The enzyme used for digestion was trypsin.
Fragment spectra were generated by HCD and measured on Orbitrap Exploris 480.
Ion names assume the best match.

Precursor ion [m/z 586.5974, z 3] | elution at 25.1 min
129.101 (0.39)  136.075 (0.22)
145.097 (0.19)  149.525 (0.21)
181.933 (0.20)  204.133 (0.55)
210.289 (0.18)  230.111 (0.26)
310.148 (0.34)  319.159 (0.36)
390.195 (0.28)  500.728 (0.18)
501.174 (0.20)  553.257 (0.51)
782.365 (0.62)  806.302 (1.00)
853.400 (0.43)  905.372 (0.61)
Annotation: 204.133 = y2 +GK, 319.159 = y3 +D, 390.195 = y4 +A, 553.257 = y5 +Y, 782.365 = y7 +TQ, 853.400 = y8 +A, 310.148 = b3 +ATH, 806.302 = b7, 905.372 = b8 +V, 129.101 = y1-H2O, 145.097 = a2, 230.111 = internal TQ, 136.075 = immonium Y
Potential peptides:
  ATHYMSDVATQYADGK, 99%
Modifications: none; Intensity explained: 86%; Bonds covered: 8 of 15; Observed mass: 1756.770 Da; Stretches of unproven order: A1-H3, Y4-D7, T10-Q11, G15-K16